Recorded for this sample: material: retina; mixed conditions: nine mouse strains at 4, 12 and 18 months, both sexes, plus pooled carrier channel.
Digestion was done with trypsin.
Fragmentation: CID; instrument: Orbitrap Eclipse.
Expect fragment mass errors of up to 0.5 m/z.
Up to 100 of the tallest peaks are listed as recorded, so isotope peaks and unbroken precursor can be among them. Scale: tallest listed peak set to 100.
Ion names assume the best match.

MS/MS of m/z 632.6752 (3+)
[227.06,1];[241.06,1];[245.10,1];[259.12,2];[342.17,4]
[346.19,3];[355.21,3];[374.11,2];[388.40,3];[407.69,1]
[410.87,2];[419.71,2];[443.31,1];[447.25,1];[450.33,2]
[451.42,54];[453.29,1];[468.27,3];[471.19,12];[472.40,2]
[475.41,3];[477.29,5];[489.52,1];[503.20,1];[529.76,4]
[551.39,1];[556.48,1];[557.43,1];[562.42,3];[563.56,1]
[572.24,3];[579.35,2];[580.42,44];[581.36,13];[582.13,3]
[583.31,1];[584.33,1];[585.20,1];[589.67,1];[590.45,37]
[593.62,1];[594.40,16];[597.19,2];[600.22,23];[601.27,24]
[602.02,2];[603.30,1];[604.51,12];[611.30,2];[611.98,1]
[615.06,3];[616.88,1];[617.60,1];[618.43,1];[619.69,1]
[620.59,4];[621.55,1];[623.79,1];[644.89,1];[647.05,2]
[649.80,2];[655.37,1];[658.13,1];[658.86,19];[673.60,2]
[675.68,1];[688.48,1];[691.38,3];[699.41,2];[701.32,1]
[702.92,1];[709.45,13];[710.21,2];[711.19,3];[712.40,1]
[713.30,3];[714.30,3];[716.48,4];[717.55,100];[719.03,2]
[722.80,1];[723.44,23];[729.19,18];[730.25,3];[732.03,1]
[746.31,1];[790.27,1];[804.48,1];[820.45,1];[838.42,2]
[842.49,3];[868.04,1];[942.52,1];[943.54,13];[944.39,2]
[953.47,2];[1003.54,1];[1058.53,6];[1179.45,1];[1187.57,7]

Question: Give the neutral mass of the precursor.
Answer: 1895.004 Da, where the mass equals 3 times (m/z − 1.00728).

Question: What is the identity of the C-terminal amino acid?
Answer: The residue is lysine (K).

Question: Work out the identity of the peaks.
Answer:
- y1 +K(tmtpro), 451.42
- y2 +E, 580.42
- y3 +E, 709.45
- y3++, 355.21
- y4 +E, 838.42
- y5 +D, 953.47
- y5++, 477.29
- y7++ +PE, 590.45
- y8++ +L, 647.05
- b2 +(tmtpro)-GL, 475.41
- b3 +E, 604.51
- b4 +L, 717.55
- b6 +PE, 943.54
- b7 +D, 1058.53
- b7++, 529.76
- b8 +E, 1187.57
- b8++, 594.40
- b9++ +E, 658.86
- b10++ +E, 723.44
- y2-H2O, 562.42
- y3-H2O, 691.38
- y2-H2O M+1, 563.56
- y2 M+1, 581.36
- b6 M+1, 944.39

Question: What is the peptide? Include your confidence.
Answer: (tmtpro)-GLELPEDEEEK(tmtpro) [99%]